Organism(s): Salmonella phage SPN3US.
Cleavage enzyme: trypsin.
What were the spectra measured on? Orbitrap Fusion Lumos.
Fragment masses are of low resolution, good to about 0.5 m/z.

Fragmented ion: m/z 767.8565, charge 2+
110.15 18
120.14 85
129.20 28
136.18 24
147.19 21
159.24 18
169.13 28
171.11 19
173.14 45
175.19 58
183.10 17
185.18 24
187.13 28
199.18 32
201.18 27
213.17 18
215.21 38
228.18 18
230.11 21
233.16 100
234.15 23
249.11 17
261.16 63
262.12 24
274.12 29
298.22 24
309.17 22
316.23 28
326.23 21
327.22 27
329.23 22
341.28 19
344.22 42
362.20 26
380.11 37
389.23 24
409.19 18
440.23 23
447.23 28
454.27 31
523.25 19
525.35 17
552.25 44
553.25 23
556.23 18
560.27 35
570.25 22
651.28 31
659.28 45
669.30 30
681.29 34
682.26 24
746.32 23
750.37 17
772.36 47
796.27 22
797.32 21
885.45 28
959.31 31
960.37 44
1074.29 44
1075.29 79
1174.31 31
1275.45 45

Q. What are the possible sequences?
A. LFTVDYDEYVDR 99%

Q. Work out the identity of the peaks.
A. {"y1": 175.19, "y3": 389.23, "y4": 552.25, "y5": 681.29, "y6": 796.27, "y7": 959.31, "y8": 1074.29, "b2": 261.16, "b3": 362.20, "b3-H2O": 344.22, "a2": 233.16, "F immonium": 120.14, "Y immonium": 136.18}